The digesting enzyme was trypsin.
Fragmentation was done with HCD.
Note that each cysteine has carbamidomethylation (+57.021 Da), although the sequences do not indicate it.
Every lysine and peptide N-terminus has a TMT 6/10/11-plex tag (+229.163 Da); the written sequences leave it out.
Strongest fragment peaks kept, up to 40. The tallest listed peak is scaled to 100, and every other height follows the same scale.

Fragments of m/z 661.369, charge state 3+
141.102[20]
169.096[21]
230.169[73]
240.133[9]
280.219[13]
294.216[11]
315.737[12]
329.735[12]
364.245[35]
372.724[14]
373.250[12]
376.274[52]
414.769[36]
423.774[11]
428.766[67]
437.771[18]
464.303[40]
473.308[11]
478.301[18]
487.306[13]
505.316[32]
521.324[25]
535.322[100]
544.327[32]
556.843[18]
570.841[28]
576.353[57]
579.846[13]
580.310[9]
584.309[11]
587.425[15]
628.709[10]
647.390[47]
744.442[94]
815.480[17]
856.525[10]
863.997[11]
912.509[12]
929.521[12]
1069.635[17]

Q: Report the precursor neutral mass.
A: By the relation M = (m/z − 1.00728) × 3, M is 1981.085 Da.

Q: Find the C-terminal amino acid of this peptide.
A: It is lysine (K).

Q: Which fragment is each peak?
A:
y1 +K 376.274
y2 +E 505.316
y3 +A 576.353
y4 +A 647.390
y5 +P 744.442
y5^2+ 372.724
y6 +A 815.480
y7 +N 929.521
b1 +K 587.425
b1^2+ 294.216
b2^2+ +A 329.735
b6^2+ 584.309
y2-H2O 487.306
b3-H3PO4^2+ 364.245
b4-H3PO4 856.525
b4-H3PO4^2+ 428.766
b5-H3PO4^2+ 478.301
b6-H3PO4 1069.635
b6-H3PO4^2+ 535.322
b7-H3PO4^2+ 570.841
precursor-H3PO4^3+ 628.709
internal AP-CO 141.102
internal AP 169.096
internal APA 240.133
intact tag 230.169

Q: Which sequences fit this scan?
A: KAS[Phospho]EVNAPAAEK (confidence 0.99)

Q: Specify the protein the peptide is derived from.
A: Uncharacterized protein (CHLRE_15g639100v5, A0A2K3CWR1), residues 829 to 840.

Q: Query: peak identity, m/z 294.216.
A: The annotation at m/z 294.216 is b1^2+, which stands for the first residue (K), charge 2+.